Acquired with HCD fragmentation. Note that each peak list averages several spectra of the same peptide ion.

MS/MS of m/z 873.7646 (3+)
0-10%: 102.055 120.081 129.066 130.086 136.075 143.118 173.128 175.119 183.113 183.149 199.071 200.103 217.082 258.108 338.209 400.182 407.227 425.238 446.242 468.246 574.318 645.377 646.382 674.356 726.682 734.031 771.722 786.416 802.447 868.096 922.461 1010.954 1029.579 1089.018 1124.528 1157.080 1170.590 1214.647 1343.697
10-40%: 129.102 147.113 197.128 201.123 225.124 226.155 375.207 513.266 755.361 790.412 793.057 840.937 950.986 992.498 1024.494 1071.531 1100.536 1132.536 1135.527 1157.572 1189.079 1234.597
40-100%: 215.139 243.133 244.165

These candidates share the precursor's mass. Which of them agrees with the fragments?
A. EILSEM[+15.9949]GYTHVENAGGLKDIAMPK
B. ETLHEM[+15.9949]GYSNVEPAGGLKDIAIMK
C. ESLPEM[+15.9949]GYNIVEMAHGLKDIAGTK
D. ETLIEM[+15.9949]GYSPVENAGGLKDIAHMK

Which one? A, EILSEM[+15.9949]GYTHVENAGGLKDIAMPK. Matched b and y ions stand at 18 for A, 1 for B, 2 for C and 3 for D.

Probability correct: 99%
Peak labels:
y1: 147.113
y2: 244.165
y3: 375.207
y4: 446.242
y6: 674.356
y7: 802.447
y10: 1029.579
y12: 1214.647
y13: 1343.697
y15++: 790.412
y16++: 840.937
y17++: 922.461
y18++: 950.986
y19++: 1024.494
y20++: 1089.018
y21++: 1132.536
y21+++: 755.361
y22++: 1189.079
y22+++: 793.057
b2: 243.133
y1-H2O: 129.102
y1-NH3: 130.086
y2-H2O: 226.155
y19-CH4SO++: 992.498
y21-CH4SO++: 1100.536
y22-CH4SO++: 1157.080
b2-H2O: 225.124
b3-H2O: 338.209
b4-H2O: 425.238
a1: 102.055
a2: 215.139
precursor-NH3+++: 868.096
int(AG): 129.066
int(LS-CO): 173.128
int(LS-H2O): 183.113
int(SE-H2O): 199.071
int(LS): 201.123
int(SE): 217.082
immonium Y: 136.075
y22-CH4SO++ iso1: 1157.572